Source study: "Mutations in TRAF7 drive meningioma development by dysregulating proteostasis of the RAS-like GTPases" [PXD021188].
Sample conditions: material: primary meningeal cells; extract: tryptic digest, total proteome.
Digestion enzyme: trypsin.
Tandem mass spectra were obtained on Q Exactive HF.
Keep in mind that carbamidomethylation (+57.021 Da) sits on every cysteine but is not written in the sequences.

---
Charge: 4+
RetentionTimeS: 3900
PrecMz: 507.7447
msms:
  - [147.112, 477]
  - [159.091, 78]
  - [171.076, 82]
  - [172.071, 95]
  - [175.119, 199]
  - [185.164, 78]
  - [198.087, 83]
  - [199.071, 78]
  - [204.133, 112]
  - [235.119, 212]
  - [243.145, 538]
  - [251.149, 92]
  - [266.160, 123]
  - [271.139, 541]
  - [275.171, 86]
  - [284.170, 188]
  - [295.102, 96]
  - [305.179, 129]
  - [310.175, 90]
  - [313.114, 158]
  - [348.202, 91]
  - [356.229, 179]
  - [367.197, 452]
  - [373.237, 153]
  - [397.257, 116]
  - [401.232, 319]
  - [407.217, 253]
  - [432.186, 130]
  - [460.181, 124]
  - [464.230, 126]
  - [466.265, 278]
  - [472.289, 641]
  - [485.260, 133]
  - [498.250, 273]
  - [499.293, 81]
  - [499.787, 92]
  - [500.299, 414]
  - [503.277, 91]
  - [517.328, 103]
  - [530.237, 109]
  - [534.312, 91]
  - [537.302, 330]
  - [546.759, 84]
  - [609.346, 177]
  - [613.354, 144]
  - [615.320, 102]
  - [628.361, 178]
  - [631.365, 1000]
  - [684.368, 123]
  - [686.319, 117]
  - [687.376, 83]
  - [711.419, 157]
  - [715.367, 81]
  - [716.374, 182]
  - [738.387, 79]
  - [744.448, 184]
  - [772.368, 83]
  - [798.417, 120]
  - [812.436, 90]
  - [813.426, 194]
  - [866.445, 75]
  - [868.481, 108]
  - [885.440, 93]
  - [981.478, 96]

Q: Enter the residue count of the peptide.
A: 16 residues in total.

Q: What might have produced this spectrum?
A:
1) RMLVQCMQDQEHPSIR - almost certain

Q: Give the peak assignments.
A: y1+ = 175.119, y5++ = 305.179, a3+ = 373.237, b3+ = 401.232, y4+ = 472.289, b4+ = 500.299, y9-NH3++ = 546.759, y5+ = 609.346, b5+ = 628.361, y6+ = 738.387, y7+ = 866.445, y8+ = 981.478

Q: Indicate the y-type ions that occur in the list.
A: y1, y4, y5, y6, y7 and y8.

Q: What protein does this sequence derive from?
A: Importin-5 (IPO5, O00410), residues 175 to 190.

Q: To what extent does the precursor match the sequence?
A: By calculation the m/z is 507.7448, which means an error of -0.1 ppm.